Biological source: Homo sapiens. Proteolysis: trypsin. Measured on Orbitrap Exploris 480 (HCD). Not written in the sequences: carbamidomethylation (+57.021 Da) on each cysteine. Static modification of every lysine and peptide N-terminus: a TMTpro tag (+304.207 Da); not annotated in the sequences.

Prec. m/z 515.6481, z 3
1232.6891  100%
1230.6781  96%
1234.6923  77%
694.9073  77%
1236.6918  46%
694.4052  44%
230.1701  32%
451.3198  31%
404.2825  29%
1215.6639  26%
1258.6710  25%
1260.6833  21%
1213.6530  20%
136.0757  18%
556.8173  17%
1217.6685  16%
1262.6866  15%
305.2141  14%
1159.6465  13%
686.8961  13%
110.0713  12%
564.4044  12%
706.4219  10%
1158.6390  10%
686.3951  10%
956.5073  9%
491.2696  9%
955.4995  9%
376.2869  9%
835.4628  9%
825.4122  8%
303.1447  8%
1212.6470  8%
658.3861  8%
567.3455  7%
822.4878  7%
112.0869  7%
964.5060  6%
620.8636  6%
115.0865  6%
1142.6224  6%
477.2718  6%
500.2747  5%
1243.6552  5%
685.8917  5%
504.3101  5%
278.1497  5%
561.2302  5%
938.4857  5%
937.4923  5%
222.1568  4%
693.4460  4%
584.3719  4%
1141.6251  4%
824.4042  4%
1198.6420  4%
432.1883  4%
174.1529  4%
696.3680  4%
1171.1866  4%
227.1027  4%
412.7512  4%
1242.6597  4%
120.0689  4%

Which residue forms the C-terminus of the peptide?
Lysine [K].

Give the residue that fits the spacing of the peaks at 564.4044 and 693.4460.
The spacing comes out at 129.0416. That corresponds to glutamate (E), residue mass 129.0426.

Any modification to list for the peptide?
Nope.

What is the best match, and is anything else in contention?
VYREELK (confidence 99%)

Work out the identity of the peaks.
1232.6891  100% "none"
1230.6781  96% "none"
1234.6923  77% "none"
694.9073  77% "none"
1236.6918  46% "none"
694.4052  44% "none"
230.1701  32% "none"
451.3198  31% "y1"
404.2825  29% "b1"
1215.6639  26% "none"
1258.6710  25% "none"
1260.6833  21% "none"
1213.6530  20% "none"
136.0757  18% "imm(Y)"
556.8173  17% "none"
1217.6685  16% "none"
1262.6866  15% "none"
305.2141  14% "cleaved tag"
1159.6465  13% "none"
686.8961  13% "none"
110.0713  12% "none"
564.4044  12% "y2"
706.4219  10% "b3-NH3"
1158.6390  10% "none"
686.3951  10% "none"
956.5073  9% "none"
491.2696  9% "b5 2+"
955.4995  9% "none"
376.2869  9% "a1"
835.4628  9% "b4-NH3"
825.4122  8% "none"
303.1447  8% "none"
1212.6470  8% "none"
658.3861  8% "none"
567.3455  7% "b2"
822.4878  7% "y4"
112.0869  7% "imm(R-NH3)"
964.5060  6% "b5-NH3"
620.8636  6% "none"
115.0865  6% "none"
1142.6224  6% "none"
477.2718  6% "none"
500.2747  5% "none"
1243.6552  5% "none"
685.8917  5% "none"
504.3101  5% "none"
278.1497  5% "none"
561.2302  5% "none"
938.4857  5% "none"
937.4923  5% "none"
222.1568  4% "none"
693.4460  4% "y3"
584.3719  4% "none"
1141.6251  4% "none"
824.4042  4% "none"
1198.6420  4% "none"
432.1883  4% "none"
174.1529  4% "none"
696.3680  4% "none"
1171.1866  4% "none"
227.1027  4% "none"
412.7512  4% "none"
1242.6597  4% "none"
120.0689  4% "none"

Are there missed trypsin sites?
1 skipped, after R3.